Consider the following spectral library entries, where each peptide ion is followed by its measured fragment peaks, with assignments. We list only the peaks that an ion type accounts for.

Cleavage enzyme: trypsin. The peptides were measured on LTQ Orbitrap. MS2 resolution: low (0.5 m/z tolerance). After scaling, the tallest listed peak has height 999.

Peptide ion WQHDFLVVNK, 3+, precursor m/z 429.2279
360.33 750 y3
414.06 874 b6 2+
418.01 286 y7 2+
459.42 999 y4
463.91 316 b7 2+
572.51 371 y5
Assignment confidence: 0.95

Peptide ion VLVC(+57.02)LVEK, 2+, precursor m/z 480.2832
185.15 139 a2
213.10 190 b2
258.26 30 y2-H2O
312.37 36 b3
374.32 77 y6 2+
471.58 378 precursor-H2O 2+
648.36 177 y5
684.55 52 b6
747.37 999 y6
748.44 327 y6 13C
813.50 101 b7
814.53 28 b7 13C
Assignment confidence: 0.98

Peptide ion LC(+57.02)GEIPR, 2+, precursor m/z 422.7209
246.17 36 a2
272.25 91 y2
274.23 302 b2
366.36 138 y6 2+
385.45 102 y3
413.83 234 precursor-H2O 2+
460.27 53 b4
514.47 37 y4
571.35 999 y5
572.39 142 y5 13C
731.53 61 y6
Assignment confidence: 0.98

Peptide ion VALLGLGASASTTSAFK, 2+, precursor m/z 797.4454
452.31 211 y4
567.51 146 b6
654.54 273 y6
655.86 128 y14 2+
741.43 173 y7
782.64 249 b9
788.60 999 precursor-H2O 2+
812.34 252 y8
853.49 120 b10
940.53 138 b11
970.52 163 y10
1027.67 356 y11
1447.77 272 b16
Assignment confidence: 0.99